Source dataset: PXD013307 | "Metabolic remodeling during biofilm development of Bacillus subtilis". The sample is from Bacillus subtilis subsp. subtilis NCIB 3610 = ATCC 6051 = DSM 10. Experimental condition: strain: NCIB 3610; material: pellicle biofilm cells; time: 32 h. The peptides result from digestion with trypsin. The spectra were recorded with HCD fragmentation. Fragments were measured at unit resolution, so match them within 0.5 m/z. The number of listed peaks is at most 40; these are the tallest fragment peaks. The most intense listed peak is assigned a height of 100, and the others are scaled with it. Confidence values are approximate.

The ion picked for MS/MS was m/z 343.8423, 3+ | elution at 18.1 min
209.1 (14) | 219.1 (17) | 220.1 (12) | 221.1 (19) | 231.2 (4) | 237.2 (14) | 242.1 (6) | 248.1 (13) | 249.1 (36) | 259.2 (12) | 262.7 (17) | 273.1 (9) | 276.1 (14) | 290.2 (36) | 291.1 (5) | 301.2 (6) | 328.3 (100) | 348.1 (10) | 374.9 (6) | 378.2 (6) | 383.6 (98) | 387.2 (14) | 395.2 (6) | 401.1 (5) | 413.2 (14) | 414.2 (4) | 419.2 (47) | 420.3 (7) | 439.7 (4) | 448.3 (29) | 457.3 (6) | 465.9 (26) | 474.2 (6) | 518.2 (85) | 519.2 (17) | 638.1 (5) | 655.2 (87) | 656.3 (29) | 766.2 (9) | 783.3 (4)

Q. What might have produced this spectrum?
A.
  VFQHVEDR (0.99)

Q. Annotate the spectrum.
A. [(290.2, "y2"), (419.2, "y3"), (518.2, "y4"), (655.2, "y5"), (328.3, "y5++"), (783.3, "y6"), (465.9, "y7++"), (273.1, "y2-NH3"), (401.1, "y3-H2O"), (219.1, "a2 or y5+++"), (420.3, "y3 iso1"), (519.2, "y4 iso1"), (656.3, "y5 iso1")]